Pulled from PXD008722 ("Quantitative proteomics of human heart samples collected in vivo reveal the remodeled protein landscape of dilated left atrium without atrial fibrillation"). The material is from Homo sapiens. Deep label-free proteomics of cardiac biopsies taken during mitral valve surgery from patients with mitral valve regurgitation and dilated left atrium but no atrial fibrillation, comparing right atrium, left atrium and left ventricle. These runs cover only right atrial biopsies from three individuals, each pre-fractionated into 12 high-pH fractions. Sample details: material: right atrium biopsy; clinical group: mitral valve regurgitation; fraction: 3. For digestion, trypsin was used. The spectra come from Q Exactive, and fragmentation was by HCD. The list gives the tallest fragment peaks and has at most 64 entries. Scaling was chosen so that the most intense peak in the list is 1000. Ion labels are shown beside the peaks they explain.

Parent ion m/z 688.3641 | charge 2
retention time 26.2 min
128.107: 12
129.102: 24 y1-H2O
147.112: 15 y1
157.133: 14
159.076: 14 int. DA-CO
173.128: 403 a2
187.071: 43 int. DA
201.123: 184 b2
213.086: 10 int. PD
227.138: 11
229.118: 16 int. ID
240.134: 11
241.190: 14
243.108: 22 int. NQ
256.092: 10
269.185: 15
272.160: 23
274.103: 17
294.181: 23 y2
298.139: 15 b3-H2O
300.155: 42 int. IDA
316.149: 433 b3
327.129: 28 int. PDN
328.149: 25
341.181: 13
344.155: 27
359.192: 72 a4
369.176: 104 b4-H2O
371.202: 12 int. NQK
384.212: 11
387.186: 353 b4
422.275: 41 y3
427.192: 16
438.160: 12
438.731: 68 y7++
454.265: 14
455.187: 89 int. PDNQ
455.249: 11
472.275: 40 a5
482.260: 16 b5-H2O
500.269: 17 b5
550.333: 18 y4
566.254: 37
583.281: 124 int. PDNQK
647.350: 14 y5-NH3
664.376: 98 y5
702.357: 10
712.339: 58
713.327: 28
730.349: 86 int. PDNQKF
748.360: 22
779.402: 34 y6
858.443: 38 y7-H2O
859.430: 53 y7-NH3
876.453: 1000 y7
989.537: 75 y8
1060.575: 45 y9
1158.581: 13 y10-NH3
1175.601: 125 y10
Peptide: SIDAIPDNQKFK
Confidence in the match: 99%
Mods: none; Molecular formula: C61H98N16O20; Calculated monoisotopic mass: 1374.7143 Da; Error: -0.5 ppm; Share of listed intensity explained: 90%; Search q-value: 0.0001; From protein: Isoform 2 of F-actin-capping protein subunit beta (CAPZB, P47756-1)